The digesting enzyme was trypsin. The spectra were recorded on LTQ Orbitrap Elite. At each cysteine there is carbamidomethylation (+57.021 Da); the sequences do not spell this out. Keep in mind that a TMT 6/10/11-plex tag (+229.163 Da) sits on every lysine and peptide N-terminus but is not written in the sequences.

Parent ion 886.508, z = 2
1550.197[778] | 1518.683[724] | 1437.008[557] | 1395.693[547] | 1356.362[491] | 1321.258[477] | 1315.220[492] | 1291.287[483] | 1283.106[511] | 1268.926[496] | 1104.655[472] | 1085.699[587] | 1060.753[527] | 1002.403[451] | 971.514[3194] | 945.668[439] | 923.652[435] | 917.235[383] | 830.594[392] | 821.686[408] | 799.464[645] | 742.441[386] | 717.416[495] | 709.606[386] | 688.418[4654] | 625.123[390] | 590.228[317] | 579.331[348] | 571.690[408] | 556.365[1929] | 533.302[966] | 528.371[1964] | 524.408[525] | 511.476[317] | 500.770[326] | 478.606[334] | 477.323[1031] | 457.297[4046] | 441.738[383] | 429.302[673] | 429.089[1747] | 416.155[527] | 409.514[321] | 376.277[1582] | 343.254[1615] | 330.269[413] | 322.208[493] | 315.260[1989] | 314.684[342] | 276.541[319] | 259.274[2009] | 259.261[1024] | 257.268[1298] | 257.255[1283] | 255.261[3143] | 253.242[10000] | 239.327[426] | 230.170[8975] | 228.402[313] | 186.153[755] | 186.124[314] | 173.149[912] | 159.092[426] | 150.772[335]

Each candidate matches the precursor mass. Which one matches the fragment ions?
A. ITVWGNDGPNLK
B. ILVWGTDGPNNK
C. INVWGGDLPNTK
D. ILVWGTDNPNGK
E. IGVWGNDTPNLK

Answer: C
Tally of matched b and y ions: 2 for A, 2 for B, 9 for C, 2 for D and 4 for E.

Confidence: confident
Ion assignments:
- 230.170: tag ion
- 688.418: y4
- 457.297: b2
- 971.514: b7
- 315.260: a1
- 528.371: a3
- 556.365: b3
- 343.254: b1
- 376.277: y1
- 477.323: y2
- 429.302: a2
- 799.464: b5
- 416.155: int. WGGD
- 159.092: immonium W
- 742.441: b4